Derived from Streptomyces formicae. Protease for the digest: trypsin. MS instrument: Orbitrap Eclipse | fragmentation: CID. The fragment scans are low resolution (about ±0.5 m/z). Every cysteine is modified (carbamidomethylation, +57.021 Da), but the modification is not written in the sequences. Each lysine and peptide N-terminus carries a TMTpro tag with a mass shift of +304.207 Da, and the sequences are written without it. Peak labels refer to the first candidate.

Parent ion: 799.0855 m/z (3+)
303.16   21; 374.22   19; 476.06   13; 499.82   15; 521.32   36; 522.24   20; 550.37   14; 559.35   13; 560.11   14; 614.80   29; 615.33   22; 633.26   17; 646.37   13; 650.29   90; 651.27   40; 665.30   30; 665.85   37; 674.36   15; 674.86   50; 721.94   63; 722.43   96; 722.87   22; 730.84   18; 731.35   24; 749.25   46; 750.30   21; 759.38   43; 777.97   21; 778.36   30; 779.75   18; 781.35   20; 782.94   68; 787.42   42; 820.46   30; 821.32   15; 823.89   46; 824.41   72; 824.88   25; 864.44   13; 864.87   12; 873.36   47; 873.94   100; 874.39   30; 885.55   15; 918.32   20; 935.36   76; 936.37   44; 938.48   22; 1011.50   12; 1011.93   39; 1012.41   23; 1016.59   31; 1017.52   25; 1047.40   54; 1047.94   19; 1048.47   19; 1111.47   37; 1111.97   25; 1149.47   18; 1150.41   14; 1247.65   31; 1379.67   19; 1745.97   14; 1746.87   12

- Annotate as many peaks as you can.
  - y2, 303.16
- y3, 374.22
- y4, 521.32
- b8²⁺, 559.35
- b9-H2O²⁺, 614.80
- y5-NH3, 633.26
- b3, 646.37
- y5, 650.29
- y5 isotope, 651.27
- b10-H2O²⁺, 665.30
- b10²⁺, 674.86
- b11-H2O²⁺, 721.94
- b11²⁺, 730.84
- y6, 749.25
- y6 isotope, 750.30
- b4, 759.38
- y14-H2O²⁺, 781.35
- y7, 820.46
- y7 isotope, 821.32
- b13²⁺, 824.41
- b14-H2O²⁺, 864.44
- b14²⁺, 873.94
- b6-H2O, 885.55
- y8-NH3, 918.32
- y8, 935.36
- y8 isotope, 936.37
- b15²⁺, 938.48
- b16²⁺, 1011.93
- b7, 1016.59
- b7 isotope, 1017.52
- b17²⁺, 1047.40
- b18²⁺, 1111.47
- y10, 1149.47
- y10 isotope, 1150.41
- y12, 1379.67
- b14, 1745.97
- b14 isotope, 1746.87

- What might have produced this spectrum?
  VNQIGSLTETLDAVEM[Oxidation]AQR, very high, 99%

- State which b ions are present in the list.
  b3, b4, b7, b8, b10, b11, b13, b14, b15, b16, b17 and b18.

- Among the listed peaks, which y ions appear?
  y2, y3, y4, y5, y6, y7, y8, y10 and y12.